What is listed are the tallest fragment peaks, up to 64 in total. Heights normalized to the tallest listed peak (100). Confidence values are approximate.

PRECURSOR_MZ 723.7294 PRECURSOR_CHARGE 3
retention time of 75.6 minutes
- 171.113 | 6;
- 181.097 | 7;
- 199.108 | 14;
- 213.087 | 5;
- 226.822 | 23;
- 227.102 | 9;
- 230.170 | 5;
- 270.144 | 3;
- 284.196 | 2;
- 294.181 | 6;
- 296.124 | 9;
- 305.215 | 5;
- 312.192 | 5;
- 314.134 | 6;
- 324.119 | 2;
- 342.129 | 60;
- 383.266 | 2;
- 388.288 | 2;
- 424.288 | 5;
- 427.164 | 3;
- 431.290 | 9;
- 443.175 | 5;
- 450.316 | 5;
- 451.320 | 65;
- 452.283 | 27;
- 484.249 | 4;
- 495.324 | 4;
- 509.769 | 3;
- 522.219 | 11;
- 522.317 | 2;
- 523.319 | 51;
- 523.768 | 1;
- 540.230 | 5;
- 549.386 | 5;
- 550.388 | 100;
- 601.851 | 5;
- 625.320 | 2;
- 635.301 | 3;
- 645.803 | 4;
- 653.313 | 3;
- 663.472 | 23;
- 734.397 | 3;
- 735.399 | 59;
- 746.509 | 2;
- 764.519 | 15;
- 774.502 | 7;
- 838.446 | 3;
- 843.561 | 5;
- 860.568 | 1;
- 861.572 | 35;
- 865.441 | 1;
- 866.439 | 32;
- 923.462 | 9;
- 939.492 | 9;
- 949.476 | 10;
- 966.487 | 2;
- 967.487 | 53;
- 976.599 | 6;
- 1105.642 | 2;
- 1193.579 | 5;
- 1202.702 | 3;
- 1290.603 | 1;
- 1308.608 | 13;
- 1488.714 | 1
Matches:
#1 (+304.21)-FAPDMTPEDPTIVK(+304.21) (99%)
Elemental formula: C86[13C]14H159N17[15N]4O29S
Theoretical neutral mass: 2168.1684 Da
Error: -1.0 ppm
Cleavages seen: 12 of 13
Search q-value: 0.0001
Precursor neutral mass: 2168.166 Da
Order not shown by the fragments: P3-D4
Fragment ions:
- 171.113 | 6 "int(TP-CO)";
- 181.097 | 7 "int(TP-H2O)";
- 199.108 | 14 "int(TP)";
- 213.087 | 5 "int(PD)";
- 226.822 | 23 "?";
- 227.102 | 9 "int(PE)";
- 230.170 | 5 "?";
- 270.144 | 3 "?";
- 284.196 | 2 "?";
- 294.181 | 6 "int(PTI-H2O)";
- 296.124 | 9 "int(DPT-H2O)";
- 305.215 | 5 "whole tag";
- 312.192 | 5 "int(PTI)";
- 314.134 | 6 "int(DPT)";
- 324.119 | 2 "int(PED-H2O)";
- 342.129 | 60 "int(PED)";
- 383.266 | 2 "?";
- 388.288 | 2 "?";
- 424.288 | 5 "a1";
- 427.164 | 3 "?";
- 431.290 | 9 "y5++";
- 443.175 | 5 "int(TPED)";
- 450.316 | 5 "?";
- 451.320 | 65 "y1";
- 452.283 | 27 "b1";
- 484.249 | 4 "?";
- 495.324 | 4 "a2";
- 509.769 | 3 "?";
- 522.219 | 11 "?";
- 522.317 | 2 "?";
- 523.319 | 51 "b2";
- 523.768 | 1 "?";
- 540.230 | 5 "int(PEDPT)";
- 549.386 | 5 "?";
- 550.388 | 100 "y2";
- 601.851 | 5 "y8++";
- 625.320 | 2 "?";
- 635.301 | 3 "?";
- 645.803 | 4 "?";
- 653.313 | 3 "int(PEDPTI)";
- 663.472 | 23 "y3";
- 734.397 | 3 "?";
- 735.399 | 59 "b4";
- 746.509 | 2 "y4-H2O";
- 764.519 | 15 "y4";
- 774.502 | 7 "?";
- 838.446 | 3 "a5";
- 843.561 | 5 "y5-H2O";
- 860.568 | 1 "?";
- 861.572 | 35 "y5";
- 865.441 | 1 "?";
- 866.439 | 32 "b5";
- 923.462 | 9 "?";
- 939.492 | 9 "a6";
- 949.476 | 10 "b6-H2O";
- 966.487 | 2 "?";
- 967.487 | 53 "b6";
- 976.599 | 6 "y6";
- 1105.642 | 2 "y7";
- 1193.579 | 5 "b8";
- 1202.702 | 3 "y8";
- 1290.603 | 1 "b9-H2O";
- 1308.608 | 13 "b9";
- 1488.714 | 1 "?"

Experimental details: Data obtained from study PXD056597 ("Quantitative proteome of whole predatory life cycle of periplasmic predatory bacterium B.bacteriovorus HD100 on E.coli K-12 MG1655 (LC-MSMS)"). Taxon: Bdellovibrio bacteriovorus HD100. Experimental condition: strain: HD100 and K-12 MG1655; material: cell pellet; genotype: wild type; medium: Ca/HEPES buffer. The digesting enzyme was trypsin. Measured on Orbitrap Fusion Lumos.